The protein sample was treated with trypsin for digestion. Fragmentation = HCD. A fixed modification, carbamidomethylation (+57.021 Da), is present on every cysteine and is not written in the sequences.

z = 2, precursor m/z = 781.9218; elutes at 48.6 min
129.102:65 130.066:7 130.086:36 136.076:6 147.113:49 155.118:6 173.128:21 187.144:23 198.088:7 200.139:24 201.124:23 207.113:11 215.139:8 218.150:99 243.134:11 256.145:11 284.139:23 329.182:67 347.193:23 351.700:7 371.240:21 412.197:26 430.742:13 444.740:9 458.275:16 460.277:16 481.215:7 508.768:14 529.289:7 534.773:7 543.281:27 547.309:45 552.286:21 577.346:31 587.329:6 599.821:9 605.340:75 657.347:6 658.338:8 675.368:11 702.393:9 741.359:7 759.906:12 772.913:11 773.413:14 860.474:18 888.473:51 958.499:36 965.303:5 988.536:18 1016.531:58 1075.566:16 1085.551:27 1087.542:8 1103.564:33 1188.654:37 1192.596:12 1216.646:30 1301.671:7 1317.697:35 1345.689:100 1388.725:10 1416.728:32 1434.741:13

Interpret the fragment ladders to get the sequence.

Given a precursor m/z of 781.9218 and a charge of 2+, the neutral mass equals 1561.829 Da.

y series, read from the C-terminus, starting from water plus a proton (19.018):
y1 147.113: +128.095 = K
y2 218.150: +71.037 = A
y3 347.193: +129.043 = E
y4 460.277: +113.084 = L/I
y5 547.309: +87.032 = S
y6 675.368: +128.059 = Q
y8 958.499: +283.131 = a gap (could be P + W, in either order)
y10 1192.596: +234.097 = a gap (could be A + Y, or F + S, or H + P, in either order)
Step from the last y ion to MH+: 370.24 = a stretch of undetermined residues

b-ion series, N-terminus onward, starting at 1.007 (a proton):
b2 215.139: +214.132 = a gap (could be L/I + T, in either order)
b3 371.240: +156.101 = R
b4 458.275: +87.035 = S
b5 605.340: +147.065 = F
b6 702.393: +97.053 = P
b7 888.473: +186.080 = W
b8 1016.531: +128.058 = Q
b9 1103.564: +87.033 = S
b10 1216.646: +113.082 = L/I
b11 1345.689: +129.043 = E
b12 1416.728: +71.039 = A
From: last b ion; to: whole peptide (MH+ - H2O); difference: 128.10 = K

Reading, N- to C-terminus: <gap 214.132>RSFPWQSLEAK (unresolved stretches are given as masses). Mass does not tell L from I, so L stands for either.

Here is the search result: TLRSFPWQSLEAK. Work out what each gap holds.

TL accounts for the 214.132 gap (calc. 214.132).
Its calculated mass is 1561.825 Da, and the precursor gives 1561.829.

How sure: 99%
Assignments: b11 1345.689; y2 218.150; b5 605.340; y3-H2O 329.182; y1-H2O 129.102; b8 1016.531; b7 888.473; y1 147.113; y5 547.309; a10 1188.654; y1-NH3 130.086; y8 958.499; a11 1317.697; b9 1103.564; b12 1416.728; a5 577.346; b10 1216.646; b9-H2O²⁺ 543.281; b9-H2O 1085.551; internal PWQ 412.197; y2-H2O 200.139; y3 347.193; a2 187.144; y2-NH3 201.124; internal PW 284.139; b9²⁺ 552.286; b3 371.240; a8 988.536; a7 860.474; b4 458.275; a9 1075.566; y4 460.277; b8²⁺ 508.768; prec-NH3²⁺ 773.413; y10 1192.596; y6 675.368; prec-H2O²⁺ 772.913; internal PW-CO 256.145; internal LE 243.134; a12 1388.725; b6 702.393; b7²⁺ 444.740; b10-H2O²⁺ 599.821; y6-NH3 658.338; b2 215.139; b6²⁺ 351.700; internal PWQSLE 741.359; b5-H2O 587.329